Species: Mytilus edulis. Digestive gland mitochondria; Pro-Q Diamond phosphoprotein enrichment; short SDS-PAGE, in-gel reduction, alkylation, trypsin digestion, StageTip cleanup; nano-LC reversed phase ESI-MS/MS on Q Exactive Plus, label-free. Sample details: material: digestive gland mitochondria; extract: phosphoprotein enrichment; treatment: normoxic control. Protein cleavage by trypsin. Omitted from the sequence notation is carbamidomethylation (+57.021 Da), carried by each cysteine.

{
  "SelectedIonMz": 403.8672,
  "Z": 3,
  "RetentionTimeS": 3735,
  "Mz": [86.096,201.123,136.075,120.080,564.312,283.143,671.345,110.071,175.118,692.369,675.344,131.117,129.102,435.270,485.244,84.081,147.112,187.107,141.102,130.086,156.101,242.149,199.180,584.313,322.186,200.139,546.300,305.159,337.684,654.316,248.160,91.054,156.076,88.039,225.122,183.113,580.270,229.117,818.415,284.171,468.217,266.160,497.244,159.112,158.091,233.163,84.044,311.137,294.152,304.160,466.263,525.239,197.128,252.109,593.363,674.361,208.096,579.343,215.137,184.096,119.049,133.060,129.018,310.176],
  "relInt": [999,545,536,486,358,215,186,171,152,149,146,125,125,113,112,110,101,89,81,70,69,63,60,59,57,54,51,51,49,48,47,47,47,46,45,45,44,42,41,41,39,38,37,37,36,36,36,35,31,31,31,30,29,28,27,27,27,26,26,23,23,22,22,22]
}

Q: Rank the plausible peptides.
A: DIYFSVSNHK (0.99)

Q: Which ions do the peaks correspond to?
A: 84.081 is immonium K-NH3, 86.096 is immonium L/I, 88.039 is a1, 110.071 is immonium H, 120.080 is immonium F, 129.102 is y1-H2O, 130.086 is y1-NH3, 136.075 is immonium Y, 147.112 is y1, 159.112 is internal SV-CO, 187.107 is internal SV, 201.123 is a2, 229.117 is b2, 252.109 is internal NH, 266.160 is y2-H2O, 283.143 is internal YF-CO, 284.171 is y2, 311.137 is internal YF, 468.217 is y4-NH3, 485.244 is y4, 584.313 is y5, 654.316 is y6-NH3, 671.345 is y6, 818.415 is y7

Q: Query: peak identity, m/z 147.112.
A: Assignment for m/z 147.112: y1, i.e. the last residue (K), charge 1+.